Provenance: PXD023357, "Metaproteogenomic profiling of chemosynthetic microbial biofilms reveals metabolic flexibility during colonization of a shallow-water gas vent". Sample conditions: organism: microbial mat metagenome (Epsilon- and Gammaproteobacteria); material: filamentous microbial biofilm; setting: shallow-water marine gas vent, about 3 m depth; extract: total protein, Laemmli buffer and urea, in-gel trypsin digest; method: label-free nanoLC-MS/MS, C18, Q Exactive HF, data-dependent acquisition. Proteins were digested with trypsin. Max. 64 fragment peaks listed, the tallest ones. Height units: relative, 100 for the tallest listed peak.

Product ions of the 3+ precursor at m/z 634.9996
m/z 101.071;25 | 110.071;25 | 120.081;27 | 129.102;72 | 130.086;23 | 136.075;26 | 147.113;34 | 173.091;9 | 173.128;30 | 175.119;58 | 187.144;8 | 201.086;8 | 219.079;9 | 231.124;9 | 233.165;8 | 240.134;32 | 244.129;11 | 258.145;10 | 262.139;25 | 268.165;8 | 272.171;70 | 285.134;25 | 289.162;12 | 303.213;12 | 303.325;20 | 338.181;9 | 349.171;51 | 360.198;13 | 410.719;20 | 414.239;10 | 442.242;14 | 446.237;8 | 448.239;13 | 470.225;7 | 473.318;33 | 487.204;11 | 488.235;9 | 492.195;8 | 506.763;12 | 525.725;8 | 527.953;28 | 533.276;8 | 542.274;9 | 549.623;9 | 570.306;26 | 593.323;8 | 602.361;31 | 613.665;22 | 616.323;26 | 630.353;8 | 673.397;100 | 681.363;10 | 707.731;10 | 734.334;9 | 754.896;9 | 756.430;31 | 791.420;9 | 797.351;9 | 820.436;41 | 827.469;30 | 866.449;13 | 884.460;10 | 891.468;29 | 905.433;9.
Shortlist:
1) EKHFITGAQAM(+15.99)AEAVKR: firm
PTMs: oxidation on M11 | Mass error: -0.6 ppm | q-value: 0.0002 | Measured neutral mass: 1901.977 Da
Assignments: 101.071 is imm. Q; 110.071 is imm. H; 120.081 is imm. F; 175.119 is y1; 240.134 is b2-H2O; 258.145 is b2; 303.213 is y2; 410.719 is y7++; 414.239 is y8-CH4SO++; 446.237 is y8++; 473.318 is y4; 506.763 is b9++; 533.276 is b10-H2O++; 542.274 is b4; 602.361 is y5; 613.665 is precursor-CH4SO+++; 673.397 is y6; 681.363 is y13++; 754.896 is y14++; 756.430 is y7-CH4SO; 820.436 is y7; 827.469 is y8-CH4SO; 866.449 is b8-H2O; 884.460 is b8; 891.468 is y8